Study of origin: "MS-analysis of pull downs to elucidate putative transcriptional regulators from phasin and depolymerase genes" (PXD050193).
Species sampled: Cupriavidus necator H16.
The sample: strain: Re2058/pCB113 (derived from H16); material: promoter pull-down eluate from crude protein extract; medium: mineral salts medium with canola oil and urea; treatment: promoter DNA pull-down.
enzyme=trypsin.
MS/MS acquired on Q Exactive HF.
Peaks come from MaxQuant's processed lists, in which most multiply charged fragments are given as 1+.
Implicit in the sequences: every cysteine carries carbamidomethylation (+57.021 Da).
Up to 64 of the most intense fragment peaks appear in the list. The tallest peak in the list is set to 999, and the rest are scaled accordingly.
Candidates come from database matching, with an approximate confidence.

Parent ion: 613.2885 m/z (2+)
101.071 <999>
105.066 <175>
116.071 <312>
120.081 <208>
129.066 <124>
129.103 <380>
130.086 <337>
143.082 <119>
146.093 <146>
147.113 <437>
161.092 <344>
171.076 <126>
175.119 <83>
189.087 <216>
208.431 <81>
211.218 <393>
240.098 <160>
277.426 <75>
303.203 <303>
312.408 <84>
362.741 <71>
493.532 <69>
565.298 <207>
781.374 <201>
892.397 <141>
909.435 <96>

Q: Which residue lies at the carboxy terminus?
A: The residue is lysine (K).

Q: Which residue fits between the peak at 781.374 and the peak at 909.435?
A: Taking the difference yields 128.061, in agreement with glutamine (Q), residue mass 128.059.

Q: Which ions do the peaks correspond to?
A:
147.113 y1
303.203 y3
565.298 y5
781.374 y7
909.435 y8
189.087 b2
129.103 y1-H2O
130.086 y1-NH3
171.076 b2-H2O
161.092 a2
101.071 imm Q
120.081 imm F

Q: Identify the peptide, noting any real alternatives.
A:
#1 TSQQTDFN[Deamidated]GVK (confidence 98%)

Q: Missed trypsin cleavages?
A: Count: 0.